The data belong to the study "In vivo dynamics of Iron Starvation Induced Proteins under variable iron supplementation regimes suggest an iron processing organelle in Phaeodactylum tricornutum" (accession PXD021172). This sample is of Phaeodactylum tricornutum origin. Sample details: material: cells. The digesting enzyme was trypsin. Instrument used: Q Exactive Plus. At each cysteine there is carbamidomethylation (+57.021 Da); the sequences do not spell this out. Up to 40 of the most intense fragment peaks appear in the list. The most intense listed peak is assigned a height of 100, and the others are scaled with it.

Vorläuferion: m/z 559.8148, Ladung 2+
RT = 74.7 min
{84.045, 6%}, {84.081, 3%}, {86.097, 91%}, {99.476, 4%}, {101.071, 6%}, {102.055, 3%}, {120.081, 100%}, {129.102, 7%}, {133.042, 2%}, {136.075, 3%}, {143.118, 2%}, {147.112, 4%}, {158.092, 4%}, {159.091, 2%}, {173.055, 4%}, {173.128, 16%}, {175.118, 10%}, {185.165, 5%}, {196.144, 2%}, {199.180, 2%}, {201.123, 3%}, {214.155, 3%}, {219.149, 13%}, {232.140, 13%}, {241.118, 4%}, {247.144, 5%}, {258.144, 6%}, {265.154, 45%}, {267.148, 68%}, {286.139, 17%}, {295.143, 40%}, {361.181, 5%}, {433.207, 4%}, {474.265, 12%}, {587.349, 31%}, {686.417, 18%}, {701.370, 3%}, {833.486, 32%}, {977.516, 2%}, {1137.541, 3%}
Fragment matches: 175.118 y1 +R | 232.140 y2 +G | 361.181 y3 +E | 474.265 y4 +L | 587.349 y5 +L | 686.417 y6 +V | 833.486 y7 +F | 173.055 b2 +DG | 286.139 b3 +I | 433.207 b4 +F | 158.092 y1-NH3 | 258.144 a3 | 219.149 int FV-CO | 247.144 int FV | 84.045 immonium E-H2O | 86.097 immonium L/I | 102.055 immonium E | 120.081 immonium F
Rank 1: DGIFVLLEGR
How sure: confident
Modified residues: none
Formula: C51H83N13O15
Theoretical neutral mass: 1117.6132 Da
Share of listed intensity explained: 62%
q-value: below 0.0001
From protein: (d)CMP kinase (PHATRDRAFT_46077, B7FZZ2)
Residues: 267-276
Protein's organism: Phaeodactylum tricornutum
Order taken from the database: D1-G2